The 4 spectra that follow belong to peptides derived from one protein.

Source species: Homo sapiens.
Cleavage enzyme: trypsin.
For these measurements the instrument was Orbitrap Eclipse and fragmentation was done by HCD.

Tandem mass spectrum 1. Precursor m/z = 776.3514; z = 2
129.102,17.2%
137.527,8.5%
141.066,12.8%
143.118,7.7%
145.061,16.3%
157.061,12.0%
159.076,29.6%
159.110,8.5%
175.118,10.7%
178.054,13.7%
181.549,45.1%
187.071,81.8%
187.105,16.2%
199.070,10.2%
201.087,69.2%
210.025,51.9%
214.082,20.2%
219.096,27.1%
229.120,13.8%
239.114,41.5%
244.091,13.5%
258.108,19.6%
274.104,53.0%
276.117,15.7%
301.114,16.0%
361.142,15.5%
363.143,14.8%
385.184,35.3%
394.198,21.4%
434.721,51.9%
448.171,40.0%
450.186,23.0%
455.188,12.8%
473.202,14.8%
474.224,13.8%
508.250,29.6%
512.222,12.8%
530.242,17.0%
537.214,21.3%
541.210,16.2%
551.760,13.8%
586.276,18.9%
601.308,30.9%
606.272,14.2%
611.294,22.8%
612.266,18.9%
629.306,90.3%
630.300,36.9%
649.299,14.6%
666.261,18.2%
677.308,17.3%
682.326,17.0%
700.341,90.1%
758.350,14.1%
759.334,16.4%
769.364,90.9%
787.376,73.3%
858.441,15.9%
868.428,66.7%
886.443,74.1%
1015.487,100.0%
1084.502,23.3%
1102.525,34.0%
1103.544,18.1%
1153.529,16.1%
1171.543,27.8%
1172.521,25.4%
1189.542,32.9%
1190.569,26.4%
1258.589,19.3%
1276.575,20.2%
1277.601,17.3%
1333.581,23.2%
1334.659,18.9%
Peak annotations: 219.10 is y2+, 276.12 is y3+, 450.19 is y5+, 537.21 is y6+, 666.26 is y7+, 239.11 is b2+, 530.24 is b5+, 629.31 is b6+, 700.34 is b7+, 787.38 is b8+, 886.44 is b9+, 1015.49 is b10+, 508.25 is b10++, 1102.53 is b11+, 551.76 is b11++, 1189.54 is b12+, 1276.58 is b13+, 1333.58 is b14+, 201.09 is y2-H2O+, 258.11 is y3-H2O+, 512.22 is b5-H2O+, 611.29 is b6-H2O+, 682.33 is b7-H2O+, 769.36 is b8-H2O+, 385.18 is b8-H2O++, 868.43 is b9-H2O+, 434.72 is b9-H2O++, 1084.50 is b11-H2O+, 1171.54 is b12-H2O+, 586.28 is b12-H2O++, 1258.59 is b13-H2O+, 601.31 is a6+, 141.07 is AS-H2O internal, 145.06 is SG internal, 159.08 is AS internal, 187.07 is GE internal, 229.12 is VE internal, 274.10 is SGE internal
Match: HTFSGVASVESSSGEA (confidence 99%)

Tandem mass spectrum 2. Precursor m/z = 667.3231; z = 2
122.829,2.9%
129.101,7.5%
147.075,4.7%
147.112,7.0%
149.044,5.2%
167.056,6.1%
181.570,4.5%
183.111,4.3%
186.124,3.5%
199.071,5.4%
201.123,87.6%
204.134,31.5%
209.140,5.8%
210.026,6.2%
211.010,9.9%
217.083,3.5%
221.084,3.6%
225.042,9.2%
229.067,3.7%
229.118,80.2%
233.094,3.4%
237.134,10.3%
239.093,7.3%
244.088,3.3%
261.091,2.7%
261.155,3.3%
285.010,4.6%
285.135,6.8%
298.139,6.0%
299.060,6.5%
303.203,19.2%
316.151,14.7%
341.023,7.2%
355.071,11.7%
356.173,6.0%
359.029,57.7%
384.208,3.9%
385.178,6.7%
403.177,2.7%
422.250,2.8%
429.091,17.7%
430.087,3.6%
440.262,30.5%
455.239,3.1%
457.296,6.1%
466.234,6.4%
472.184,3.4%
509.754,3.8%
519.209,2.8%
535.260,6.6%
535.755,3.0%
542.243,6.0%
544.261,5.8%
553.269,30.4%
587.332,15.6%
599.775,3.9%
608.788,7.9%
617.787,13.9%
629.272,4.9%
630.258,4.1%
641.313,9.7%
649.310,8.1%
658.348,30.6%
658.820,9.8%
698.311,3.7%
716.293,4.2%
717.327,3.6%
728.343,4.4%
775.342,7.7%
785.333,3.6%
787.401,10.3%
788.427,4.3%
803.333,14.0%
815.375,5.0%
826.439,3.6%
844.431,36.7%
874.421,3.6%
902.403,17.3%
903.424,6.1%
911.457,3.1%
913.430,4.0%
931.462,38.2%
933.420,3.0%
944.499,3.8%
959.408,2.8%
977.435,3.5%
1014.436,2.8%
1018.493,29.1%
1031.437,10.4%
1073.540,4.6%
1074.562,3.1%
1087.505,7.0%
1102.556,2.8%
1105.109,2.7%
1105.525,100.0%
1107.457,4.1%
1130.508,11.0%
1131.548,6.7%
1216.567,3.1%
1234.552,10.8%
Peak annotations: 147.11 is y1+, 204.13 is y2+, 303.20 is y3+, 440.26 is y4+, 587.33 is y5+, 787.40 is y7+, 844.43 is y8+, 931.46 is y9+, 466.23 is y9++, 1018.49 is y10+, 509.75 is y10++, 1105.53 is y11+, 553.27 is y11++, 1234.55 is y12+, 617.79 is y12++, 229.12 is b2+, 316.15 is b3+, 403.18 is b4+, 1031.44 is b10+, 1130.51 is b11+, 129.10 is y1-H2O+, 186.12 is y2-H2O+, 422.25 is y4-H2O+, 1087.51 is y11-H2O+, 544.26 is y11-H2O++, 1216.57 is y12-H2O+, 608.79 is y12-H2O++, 298.14 is b3-H2O+, 201.12 is a2+, 199.07 is ES-H2O internal, 209.14 is HV-CO internal, 217.08 is ES internal, 237.13 is HV internal, 285.14 is FH internal, 356.17 is AFH internal, 455.24 is AFHV internal
Match: VESSSGEAFHVGK (confidence 99%)

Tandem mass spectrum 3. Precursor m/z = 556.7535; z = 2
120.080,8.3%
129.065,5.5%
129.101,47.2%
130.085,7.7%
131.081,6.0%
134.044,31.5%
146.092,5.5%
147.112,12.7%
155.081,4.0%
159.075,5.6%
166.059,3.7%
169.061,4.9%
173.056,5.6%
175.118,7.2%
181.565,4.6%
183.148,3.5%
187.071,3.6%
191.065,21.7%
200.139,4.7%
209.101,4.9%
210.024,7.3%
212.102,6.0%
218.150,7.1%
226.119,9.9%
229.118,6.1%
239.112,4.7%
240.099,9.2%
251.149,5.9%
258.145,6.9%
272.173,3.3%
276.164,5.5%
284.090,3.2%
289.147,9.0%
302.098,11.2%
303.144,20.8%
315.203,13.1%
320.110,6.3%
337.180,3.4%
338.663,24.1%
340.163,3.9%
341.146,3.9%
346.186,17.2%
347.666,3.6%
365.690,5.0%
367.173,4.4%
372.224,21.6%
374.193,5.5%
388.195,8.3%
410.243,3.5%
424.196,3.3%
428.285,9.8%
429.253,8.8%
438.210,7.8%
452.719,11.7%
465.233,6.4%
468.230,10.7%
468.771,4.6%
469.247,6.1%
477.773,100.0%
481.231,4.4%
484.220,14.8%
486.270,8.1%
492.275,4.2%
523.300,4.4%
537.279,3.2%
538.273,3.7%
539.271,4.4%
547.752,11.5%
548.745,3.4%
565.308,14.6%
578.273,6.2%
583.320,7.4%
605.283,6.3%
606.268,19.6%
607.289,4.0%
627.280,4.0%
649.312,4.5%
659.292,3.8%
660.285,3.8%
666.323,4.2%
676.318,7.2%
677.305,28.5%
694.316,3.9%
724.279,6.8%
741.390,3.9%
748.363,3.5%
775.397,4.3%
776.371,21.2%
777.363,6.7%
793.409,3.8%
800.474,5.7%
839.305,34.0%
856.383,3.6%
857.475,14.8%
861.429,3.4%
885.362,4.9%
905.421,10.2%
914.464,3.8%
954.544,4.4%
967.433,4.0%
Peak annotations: 134.04 is y1+, 191.07 is y2+, 320.11 is y3+, 627.28 is y6+, 856.38 is y8+, 694.32 is b6+, 347.67 is b6++, 793.41 is b7+, 173.06 is y2-H2O+, 302.10 is y3-H2O+, 239.11 is b2-H2O+, 240.10 is b2-NH3+, 340.16 is b3-H2O+, 341.15 is b3-NH3+, 605.28 is b5-H2O+, 606.27 is b5-NH3+, 303.14 is b5-H2O++, 676.32 is b6-H2O+, 677.31 is b6-NH3+, 338.66 is b6-H2O++, 775.40 is b7-H2O+, 776.37 is b7-NH3+, 388.20 is b7-H2O++, 905.42 is b8-NH3+, 452.72 is b8-H2O++, 481.23 is b9-H2O++, 547.75 is p-H2O++, 367.17 is TQH internal, 438.21 is TQHA internal
Match: QQTQHAVEGD (confidence 99%)

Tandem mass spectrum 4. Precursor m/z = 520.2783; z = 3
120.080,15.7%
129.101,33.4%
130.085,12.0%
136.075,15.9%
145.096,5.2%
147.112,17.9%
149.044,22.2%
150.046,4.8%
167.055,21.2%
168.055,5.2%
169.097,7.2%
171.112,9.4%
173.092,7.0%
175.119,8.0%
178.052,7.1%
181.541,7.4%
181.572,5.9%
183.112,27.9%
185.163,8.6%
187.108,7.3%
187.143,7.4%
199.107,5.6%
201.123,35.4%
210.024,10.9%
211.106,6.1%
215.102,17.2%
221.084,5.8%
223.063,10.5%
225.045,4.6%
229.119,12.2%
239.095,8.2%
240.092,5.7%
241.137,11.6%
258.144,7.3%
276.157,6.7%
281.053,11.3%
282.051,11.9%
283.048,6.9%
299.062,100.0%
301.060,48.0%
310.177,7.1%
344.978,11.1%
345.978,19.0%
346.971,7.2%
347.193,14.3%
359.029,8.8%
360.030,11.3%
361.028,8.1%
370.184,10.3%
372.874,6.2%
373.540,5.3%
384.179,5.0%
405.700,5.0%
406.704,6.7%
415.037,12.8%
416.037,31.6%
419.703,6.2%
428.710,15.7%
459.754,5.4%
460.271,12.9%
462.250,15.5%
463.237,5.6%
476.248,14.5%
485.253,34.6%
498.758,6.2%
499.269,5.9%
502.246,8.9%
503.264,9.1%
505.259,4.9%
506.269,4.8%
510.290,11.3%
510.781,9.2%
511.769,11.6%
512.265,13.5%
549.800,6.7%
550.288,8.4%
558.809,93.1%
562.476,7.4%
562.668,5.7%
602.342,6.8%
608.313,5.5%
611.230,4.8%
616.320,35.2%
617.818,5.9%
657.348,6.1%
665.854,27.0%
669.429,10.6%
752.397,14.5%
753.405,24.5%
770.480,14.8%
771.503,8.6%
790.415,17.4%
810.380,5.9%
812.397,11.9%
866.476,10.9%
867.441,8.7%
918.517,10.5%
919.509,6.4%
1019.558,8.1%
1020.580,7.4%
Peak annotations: 147.11 is y1+, 276.16 is y2+, 347.19 is y3+, 460.27 is y4+, 790.42 is y7+, 918.52 is y8+, 459.75 is y8++, 1019.56 is y9+, 510.29 is y9++, 558.81 is y10++, 616.32 is y11++, 665.85 is y12++, 229.12 is b2+, 129.10 is y1-H2O+, 130.09 is y1-NH3+, 258.14 is y2-H2O+, 549.80 is y10-H2O++, 550.29 is y10-NH3++, 657.35 is y12-NH3++, 211.11 is b2-H2O+, 310.18 is b3-H2O+, 752.40 is b7-NH3+, 201.12 is a2+
Match: EVVDPTKCNLLAEK (confidence 99%)

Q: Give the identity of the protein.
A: Alpha-2-HS-glycoprotein (AHSG, P12763, Bos taurus).

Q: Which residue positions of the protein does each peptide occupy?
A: QQTQHAVEGD (104-113), EVVDPTKCNLLAEK (212-225), HTFSGVASVESSSGEA (313-328), VESSSGEAFHVGK (321-333).

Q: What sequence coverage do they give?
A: Of the 359 residues in the protein, the peptides cover 45, or 13%.